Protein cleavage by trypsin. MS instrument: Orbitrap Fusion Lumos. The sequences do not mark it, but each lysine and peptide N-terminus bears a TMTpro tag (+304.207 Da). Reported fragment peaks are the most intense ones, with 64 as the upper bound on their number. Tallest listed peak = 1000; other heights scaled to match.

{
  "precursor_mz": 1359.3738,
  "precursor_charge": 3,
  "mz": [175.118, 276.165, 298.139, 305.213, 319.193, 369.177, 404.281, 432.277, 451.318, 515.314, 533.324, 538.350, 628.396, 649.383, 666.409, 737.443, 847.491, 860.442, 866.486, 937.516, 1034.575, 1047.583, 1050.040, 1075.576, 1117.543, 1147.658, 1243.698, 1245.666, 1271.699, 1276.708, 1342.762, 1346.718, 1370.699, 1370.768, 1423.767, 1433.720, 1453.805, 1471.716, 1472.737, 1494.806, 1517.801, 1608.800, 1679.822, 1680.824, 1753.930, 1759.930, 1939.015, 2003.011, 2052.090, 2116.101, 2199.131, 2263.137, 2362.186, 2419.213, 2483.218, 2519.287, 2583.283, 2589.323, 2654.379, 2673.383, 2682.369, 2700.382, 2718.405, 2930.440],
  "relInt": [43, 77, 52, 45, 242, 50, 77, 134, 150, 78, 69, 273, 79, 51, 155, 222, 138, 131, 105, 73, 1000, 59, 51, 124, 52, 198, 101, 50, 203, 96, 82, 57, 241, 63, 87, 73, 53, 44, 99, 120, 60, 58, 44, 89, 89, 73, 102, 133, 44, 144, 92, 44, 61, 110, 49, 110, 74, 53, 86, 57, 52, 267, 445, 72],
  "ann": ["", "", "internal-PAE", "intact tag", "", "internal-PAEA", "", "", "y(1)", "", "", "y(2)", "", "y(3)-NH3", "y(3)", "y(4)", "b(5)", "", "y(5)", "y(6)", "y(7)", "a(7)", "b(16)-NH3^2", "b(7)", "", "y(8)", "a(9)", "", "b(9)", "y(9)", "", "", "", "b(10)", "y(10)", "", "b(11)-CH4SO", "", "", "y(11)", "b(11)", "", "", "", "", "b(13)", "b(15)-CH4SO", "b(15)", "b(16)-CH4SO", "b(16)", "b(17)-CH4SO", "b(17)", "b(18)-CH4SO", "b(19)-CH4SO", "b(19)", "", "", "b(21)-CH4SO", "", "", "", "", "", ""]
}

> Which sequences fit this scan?
SAIRDNNPVVM(+15.99)LENELM(+15.99)YGVAFELPAEAQSK (secure, 99%)

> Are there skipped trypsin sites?
The chain stayed uncut after R4, which makes 1.